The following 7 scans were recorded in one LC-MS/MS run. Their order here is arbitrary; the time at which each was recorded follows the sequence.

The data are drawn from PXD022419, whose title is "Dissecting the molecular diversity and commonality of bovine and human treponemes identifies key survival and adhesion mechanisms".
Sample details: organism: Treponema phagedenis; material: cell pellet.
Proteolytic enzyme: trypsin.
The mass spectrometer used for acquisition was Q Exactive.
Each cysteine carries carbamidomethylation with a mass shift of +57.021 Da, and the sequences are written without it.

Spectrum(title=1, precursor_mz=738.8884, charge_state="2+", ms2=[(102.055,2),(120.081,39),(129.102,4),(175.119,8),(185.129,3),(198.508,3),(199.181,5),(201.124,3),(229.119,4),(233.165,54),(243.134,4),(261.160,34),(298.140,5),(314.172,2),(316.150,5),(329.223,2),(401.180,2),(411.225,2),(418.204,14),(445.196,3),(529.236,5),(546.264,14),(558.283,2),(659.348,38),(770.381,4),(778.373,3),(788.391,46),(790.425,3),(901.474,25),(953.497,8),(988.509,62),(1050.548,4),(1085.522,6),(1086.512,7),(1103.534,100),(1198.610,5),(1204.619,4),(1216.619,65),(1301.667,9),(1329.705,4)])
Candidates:
1. FLIDSLELQGGER (very strong)
Interpreted peaks:
175.119	y1
418.204	y4
546.264	y5
659.348	y6
788.391	y7
901.474	y8
988.509	y9
1103.534	y10
1216.619	y11
1329.705	y12
261.160	b2
401.180	y4-NH3
529.236	y5-NH3
770.381	y7-H2O
1085.522	y10-H2O
1086.512	y10-NH3
1198.610	y11-H2O
233.165	a2
201.124	internal SL
229.119	internal ID
243.134	internal LE
298.140	internal IDS-H2O
316.150	internal IDS
445.196	internal DSLE
102.055	imm(E)
120.081	imm(F)
Eluted at 62.5 min

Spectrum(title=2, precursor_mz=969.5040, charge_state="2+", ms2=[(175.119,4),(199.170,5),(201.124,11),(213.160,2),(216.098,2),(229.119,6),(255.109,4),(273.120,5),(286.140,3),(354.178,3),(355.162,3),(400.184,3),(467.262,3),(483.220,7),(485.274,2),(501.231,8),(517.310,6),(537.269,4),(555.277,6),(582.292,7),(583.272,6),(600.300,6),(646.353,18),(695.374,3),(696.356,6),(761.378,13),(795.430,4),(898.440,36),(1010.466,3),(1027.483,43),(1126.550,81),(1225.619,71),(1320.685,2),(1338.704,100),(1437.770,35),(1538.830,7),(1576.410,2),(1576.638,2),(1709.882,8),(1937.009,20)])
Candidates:
1. DIGNTVLVVEHDEQTLR (very strong)
Interpreted peaks:
175.119	y1
517.310	y4
646.353	y5
761.378	y6
898.440	y7
1027.483	y8
1126.550	y9
1225.619	y10
1338.704	y11
1437.770	y12
1538.830	y13
1709.882	y15
229.119	b2
286.140	b3
400.184	b4
501.231	b5
600.300	b6
1320.685	y11-H2O
483.220	b5-H2O
582.292	b6-H2O
583.272	b6-NH3
695.374	b7-H2O
696.356	b7-NH3
795.430	b8-NH3
201.124	a2
213.160	internal VL
216.098	internal NT
255.109	internal GNT-H2O
273.120	internal GNT
Eluted at 56.9 min

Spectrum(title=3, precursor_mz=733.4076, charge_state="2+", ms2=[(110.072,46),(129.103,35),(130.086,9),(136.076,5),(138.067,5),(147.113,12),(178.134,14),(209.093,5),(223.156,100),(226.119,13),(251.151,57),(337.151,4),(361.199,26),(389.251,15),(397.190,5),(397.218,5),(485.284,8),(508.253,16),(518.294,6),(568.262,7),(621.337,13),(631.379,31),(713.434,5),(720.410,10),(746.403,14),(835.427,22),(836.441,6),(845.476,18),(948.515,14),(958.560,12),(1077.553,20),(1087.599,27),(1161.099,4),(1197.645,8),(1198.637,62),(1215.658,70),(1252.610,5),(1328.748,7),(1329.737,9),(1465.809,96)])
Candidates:
1. HIQEIVDLENKK (very strong)
Interpreted peaks:
147.113	y1
389.251	y3
518.294	y4
631.379	y5
746.403	y6
845.476	y7
958.560	y8
1087.599	y9
1215.658	y10
1328.748	y11
251.151	b2
508.253	b4
621.337	b5
720.410	b6
835.427	b7
948.515	b8
1077.553	b9
129.103	y1-H2O
130.086	y1-NH3
1197.645	y10-H2O
1198.637	y10-NH3
361.199	b3-H2O
223.156	a2
1465.809	p
110.072	imm(H)
Eluted at 32.8 min

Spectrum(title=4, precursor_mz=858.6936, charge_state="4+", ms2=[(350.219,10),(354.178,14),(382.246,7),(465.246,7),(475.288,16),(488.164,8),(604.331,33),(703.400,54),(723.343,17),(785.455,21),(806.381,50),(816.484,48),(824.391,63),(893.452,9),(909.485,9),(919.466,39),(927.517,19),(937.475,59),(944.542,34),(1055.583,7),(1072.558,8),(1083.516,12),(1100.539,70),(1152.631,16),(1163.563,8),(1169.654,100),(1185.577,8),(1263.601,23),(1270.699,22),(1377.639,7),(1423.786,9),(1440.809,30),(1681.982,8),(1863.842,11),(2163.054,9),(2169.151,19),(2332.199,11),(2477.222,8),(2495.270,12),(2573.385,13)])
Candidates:
1. VLHDGSNTLYYNEEDLKGLTPQQLVENTIK (very strong)
Interpreted peaks:
475.288	y4
604.331	y5
703.400	y6
816.484	y7
944.542	y8
1169.654	y10
1270.699	y11
1440.809	y13
1681.982	y15
2169.151	y19
2332.199	y20
2495.270	y21
350.219	b3
465.246	b4
723.343	b7
824.391	b8
937.475	b9
1100.539	b10
1263.601	b11
1377.639	b12
1863.842	b16
927.517	y8-NH3
1055.583	y9-NH3
1152.631	y10-NH3
1423.786	y13-NH3
806.381	b8-H2O
919.466	b9-H2O
1083.516	b10-NH3
909.485	a9
354.178	internal PQQ
488.164	internal NEED
Eluted at 63.2 min

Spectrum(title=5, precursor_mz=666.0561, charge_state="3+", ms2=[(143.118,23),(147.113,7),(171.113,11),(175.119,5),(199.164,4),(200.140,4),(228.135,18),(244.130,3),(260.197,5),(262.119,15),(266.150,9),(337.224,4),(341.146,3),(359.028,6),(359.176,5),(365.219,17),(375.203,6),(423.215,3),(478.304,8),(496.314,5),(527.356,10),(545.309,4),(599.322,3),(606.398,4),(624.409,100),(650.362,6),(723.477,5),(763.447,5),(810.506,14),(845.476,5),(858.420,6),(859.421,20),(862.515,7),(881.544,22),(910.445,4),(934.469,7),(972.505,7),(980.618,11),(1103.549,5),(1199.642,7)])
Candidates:
1. AVFNLLDDKVASVPPAVLK (very strong)
Interpreted peaks:
147.113	y1
260.197	y2
527.356	y5
624.409	y6
723.477	y7
810.506	y8
881.544	y9
980.618	y10
171.113	b2
545.309	b5
143.118	a2
200.140	internal NL-CO
228.135	internal NL
244.130	internal DK
262.119	internal FN
266.150	internal PPA
365.219	internal VPPA
375.203	internal FNL
478.304	internal PPAVL
Eluted at 63.5 min

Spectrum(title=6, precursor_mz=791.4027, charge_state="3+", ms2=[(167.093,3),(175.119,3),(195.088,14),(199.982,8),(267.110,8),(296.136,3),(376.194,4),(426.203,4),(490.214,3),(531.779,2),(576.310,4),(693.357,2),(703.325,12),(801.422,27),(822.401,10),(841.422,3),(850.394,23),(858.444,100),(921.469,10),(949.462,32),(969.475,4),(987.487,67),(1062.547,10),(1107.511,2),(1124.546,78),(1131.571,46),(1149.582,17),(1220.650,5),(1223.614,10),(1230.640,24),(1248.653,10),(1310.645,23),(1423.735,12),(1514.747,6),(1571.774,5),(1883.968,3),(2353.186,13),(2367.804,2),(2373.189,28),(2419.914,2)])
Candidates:
1. HGTGHGVGFVLSVHEGPQSISNR (very strong)
Interpreted peaks:
175.119	y1
376.194	y3
576.310	y5
801.422	y7
858.444	y8
987.487	y9
1124.546	y10
1223.614	y11
1310.645	y12
1423.735	y13
195.088	b2
296.136	b3
490.214	b5
703.325	b8
850.394	b9
949.462	b10
1062.547	b11
531.779	b11 2+
1149.582	b12
1248.653	b13
693.357	b14 2+
1514.747	b15
1571.774	b16
841.422	y8-NH3
969.475	y9-H2O
1107.511	y10-NH3
1131.571	b12-H2O
1230.640	b13-H2O
167.093	a2
822.401	a9
921.469	a10
1220.650	a13
267.110	internal HE
Eluted at 41.7 min

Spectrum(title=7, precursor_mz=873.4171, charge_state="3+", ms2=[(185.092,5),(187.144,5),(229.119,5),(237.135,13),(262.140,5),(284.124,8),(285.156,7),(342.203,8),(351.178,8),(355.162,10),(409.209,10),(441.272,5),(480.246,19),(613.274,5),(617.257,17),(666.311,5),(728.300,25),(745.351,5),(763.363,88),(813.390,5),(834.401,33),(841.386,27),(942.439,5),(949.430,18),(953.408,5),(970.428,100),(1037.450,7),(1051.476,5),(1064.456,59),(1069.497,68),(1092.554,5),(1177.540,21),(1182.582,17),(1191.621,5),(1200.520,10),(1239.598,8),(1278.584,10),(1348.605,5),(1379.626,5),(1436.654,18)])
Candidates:
1. VHNFDDIEVLGTTIDDAPGEAFDK (very strong)
Interpreted peaks:
262.140	y2
409.209	y3
480.246	y4
666.311	y6
763.363	y7
834.401	y8
949.430	y9
1064.456	y10
1177.540	y11
1278.584	y12
1379.626	y13
1436.654	y14
237.135	b2
351.178	b3
613.274	b5
728.300	b6
841.386	b7
970.428	b8
1069.497	b9
1182.582	b10
1239.598	b11
745.351	y7-H2O
953.408	b8-NH3
1051.476	b9-H2O
813.390	a7
942.439	a8
284.124	internal DAP
355.162	internal APGE
617.257	internal PGEAFD
Apparently also in the isolation window: DIIVLVTGSESSINAVK [z=2] - b2 229.119, b3 342.203, b4 441.272, y11 1092.554, y12 1191.621
Eluted at 65.9 min